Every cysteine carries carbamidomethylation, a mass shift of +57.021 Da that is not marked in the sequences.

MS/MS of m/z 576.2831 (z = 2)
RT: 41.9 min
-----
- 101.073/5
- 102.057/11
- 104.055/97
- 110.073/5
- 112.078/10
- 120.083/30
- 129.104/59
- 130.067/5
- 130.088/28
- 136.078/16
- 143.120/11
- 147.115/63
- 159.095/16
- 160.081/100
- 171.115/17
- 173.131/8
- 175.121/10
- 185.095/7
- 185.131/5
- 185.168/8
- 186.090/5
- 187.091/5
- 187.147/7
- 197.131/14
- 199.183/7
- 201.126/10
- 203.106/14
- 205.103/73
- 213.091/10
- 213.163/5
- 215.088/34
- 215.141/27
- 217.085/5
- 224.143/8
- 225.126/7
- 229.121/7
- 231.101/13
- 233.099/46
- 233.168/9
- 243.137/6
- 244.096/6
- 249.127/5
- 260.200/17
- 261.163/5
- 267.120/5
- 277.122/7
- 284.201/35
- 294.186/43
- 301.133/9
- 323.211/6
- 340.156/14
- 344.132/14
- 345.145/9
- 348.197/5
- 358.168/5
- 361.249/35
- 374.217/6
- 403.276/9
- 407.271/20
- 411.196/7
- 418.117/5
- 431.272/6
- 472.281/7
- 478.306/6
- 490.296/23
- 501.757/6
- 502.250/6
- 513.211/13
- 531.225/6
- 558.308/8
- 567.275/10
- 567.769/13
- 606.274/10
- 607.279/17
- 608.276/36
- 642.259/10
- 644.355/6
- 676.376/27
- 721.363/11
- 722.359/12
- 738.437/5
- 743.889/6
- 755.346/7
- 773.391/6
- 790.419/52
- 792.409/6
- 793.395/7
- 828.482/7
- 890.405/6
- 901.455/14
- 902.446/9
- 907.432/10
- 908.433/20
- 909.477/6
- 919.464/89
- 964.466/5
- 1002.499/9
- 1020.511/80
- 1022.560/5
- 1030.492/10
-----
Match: MTENWETIK, high
Mods: none; Formula: C50H78N12O17S; Calculated monoisotopic mass: 1150.5329 Da; Bond coverage: 8 of 8; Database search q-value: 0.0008; Species: Carnobacterium maltaromaticum; Precursor neutral mass: 1150.552 Da
Annotated peaks:
imm M: 104.055
y7: 919.464
y8: 1020.511
a2: 205.103
y1: 147.115
y1-H2O: 129.104
y6: 790.419
b2: 233.099
y3: 361.249
b2-H2O: 215.088
y1-NH3: 130.088
int. TI: 215.141
y5: 676.376
y4: 490.296
y2: 260.200
imm W: 159.095
int. TE-CO: 203.106
int. TI-H2O: 197.131
y7-H2O: 901.455
b3-H2O: 344.132
int. TE: 231.101
parent-NH3(2+): 567.769
imm E: 102.057
int. TE-H2O: 213.091
parent-H2O(2+): 567.275
y8-H2O: 1002.499
y7-NH3: 902.446
int. TEN: 345.145
int. NW: 301.133
int. TI-CO: 187.147
y4-H2O: 472.281
int. EN: 244.096
y6-NH3: 773.391
int. TENW: 531.225
y8-H2O(2+): 501.757
y8-NH3(2+): 502.250

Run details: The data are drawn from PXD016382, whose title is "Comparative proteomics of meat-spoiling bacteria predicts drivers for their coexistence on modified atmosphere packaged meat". Sample details: material: bacterial cells; medium: meat simulation medium; time: exponential growth phase. Digested with trypsin. Fragmentation was carried out by HCD, with Q Exactive HF-X as the instrument.